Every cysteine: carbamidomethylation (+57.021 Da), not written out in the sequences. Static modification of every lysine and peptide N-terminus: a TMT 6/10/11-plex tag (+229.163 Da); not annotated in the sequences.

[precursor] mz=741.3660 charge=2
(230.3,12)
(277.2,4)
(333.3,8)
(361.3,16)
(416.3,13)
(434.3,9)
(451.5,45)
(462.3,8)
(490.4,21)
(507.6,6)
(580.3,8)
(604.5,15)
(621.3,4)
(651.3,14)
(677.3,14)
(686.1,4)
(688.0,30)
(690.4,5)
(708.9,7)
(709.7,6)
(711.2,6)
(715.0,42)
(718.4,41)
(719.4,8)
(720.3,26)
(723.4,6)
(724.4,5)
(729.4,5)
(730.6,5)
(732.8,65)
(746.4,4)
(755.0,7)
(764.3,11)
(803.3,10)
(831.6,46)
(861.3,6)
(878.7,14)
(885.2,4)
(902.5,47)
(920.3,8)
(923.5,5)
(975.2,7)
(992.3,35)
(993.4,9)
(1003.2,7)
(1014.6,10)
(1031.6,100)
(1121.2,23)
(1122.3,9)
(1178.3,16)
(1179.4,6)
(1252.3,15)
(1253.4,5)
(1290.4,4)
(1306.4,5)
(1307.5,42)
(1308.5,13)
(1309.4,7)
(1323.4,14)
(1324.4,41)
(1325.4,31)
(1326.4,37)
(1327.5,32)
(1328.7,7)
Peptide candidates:
#1 MENNLAEFER - almost certain, 99%
Source protein: HAUS augmin-like complex subunit 8 (HAUS8, Q9BT25)
Stretches of unproven order: F8-E9
Labelled peaks: b7 (1031.6); precursor-H2O^2 (732.8); b6 (902.5); b5 (831.6); y3 (451.5); b9 (1307.5); b4 (718.4); y8 (992.3); b2 (490.4); b1 (361.3); b3 (604.5); y5 (651.3); y7 (878.7); b9 iso1 (1308.5); y6 (764.3); b7-NH3 (1014.6); y3-NH3 (434.3); y8 iso1 (993.4); b4 iso1 (719.4); a1 (333.3); a2 (462.3); y4 (580.3); a4 (690.4); y6-H2O (746.4)

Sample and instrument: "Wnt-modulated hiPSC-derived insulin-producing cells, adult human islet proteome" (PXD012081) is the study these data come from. The origin of the sample is Homo sapiens. Recorded for this sample: run type: fraction series; material: hiPSC-derived pancreatic endocrine cells and adult pancreatic islets (mixed in TMT pool); extract: basic pH reversed-phase peptide fraction. enzyme=trypsin. Fragmentation: CID; instrument: Orbitrap Fusion. Fragments were measured at unit resolution, so match them within 0.5 m/z.